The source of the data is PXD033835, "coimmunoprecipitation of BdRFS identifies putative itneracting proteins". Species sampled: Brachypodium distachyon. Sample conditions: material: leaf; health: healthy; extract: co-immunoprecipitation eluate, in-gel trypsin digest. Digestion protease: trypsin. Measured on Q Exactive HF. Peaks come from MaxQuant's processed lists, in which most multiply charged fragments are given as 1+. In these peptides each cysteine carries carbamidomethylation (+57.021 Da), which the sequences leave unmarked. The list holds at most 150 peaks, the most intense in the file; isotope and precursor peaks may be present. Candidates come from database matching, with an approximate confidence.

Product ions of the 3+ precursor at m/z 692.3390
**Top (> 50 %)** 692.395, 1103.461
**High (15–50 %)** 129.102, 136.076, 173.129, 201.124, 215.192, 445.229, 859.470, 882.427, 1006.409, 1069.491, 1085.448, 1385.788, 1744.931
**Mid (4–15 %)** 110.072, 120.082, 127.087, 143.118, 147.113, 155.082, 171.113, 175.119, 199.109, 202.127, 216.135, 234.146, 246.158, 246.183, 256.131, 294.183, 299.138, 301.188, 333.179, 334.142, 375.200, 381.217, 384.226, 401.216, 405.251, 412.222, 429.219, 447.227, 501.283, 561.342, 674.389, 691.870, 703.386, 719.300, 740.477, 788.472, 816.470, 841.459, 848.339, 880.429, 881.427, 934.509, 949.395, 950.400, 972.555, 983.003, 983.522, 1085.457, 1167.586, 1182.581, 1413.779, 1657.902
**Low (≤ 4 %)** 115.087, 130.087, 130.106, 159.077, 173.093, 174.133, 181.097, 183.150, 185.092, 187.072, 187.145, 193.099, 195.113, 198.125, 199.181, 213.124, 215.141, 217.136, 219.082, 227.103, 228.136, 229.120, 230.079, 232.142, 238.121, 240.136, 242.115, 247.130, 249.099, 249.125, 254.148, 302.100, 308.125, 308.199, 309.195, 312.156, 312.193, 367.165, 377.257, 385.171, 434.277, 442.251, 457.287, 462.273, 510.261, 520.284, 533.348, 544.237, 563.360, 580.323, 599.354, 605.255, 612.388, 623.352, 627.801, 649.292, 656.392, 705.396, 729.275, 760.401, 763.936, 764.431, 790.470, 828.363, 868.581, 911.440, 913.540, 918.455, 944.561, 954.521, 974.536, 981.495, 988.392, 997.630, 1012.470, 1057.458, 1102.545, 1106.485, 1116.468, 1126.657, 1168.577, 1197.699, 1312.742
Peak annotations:
129.102,a2
130.106,a2 iso1
175.119,y1
228.136,internal GGL
238.121,internal PGT-H2O
242.115,internal PSG
246.158,y2
254.148,b3
256.131,internal PGT
299.138,internal PSGG
308.199,internal PPL
375.200,y3
385.171,internal PGTE
405.251,internal PPPL
412.222,internal PSGGL
533.348,a6
561.342,b6
605.255,y5
719.300,y6
841.459,b10-H2O
848.339,y7
859.470,b10
911.440,y18^2
944.561,a11
949.395,y8
950.400,y8 iso1
972.555,b11
988.392,y9-H2O
1006.409,y9
1085.448,y10-H2O
1103.461,y10
Candidate: VGPPPLPSGGLPGTENS(+27.99)DEAR
ID confidence: highly likely, 90%
Other contenders: nothing close
Mods: formylation on S17; Formula: C88H139N25O33; Mass error: -0.7 ppm; Bond coverage: 12 of 20; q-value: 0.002; Order not fixed by the main ion series: V1-P3, P4-L6, P7-G10, S17-D18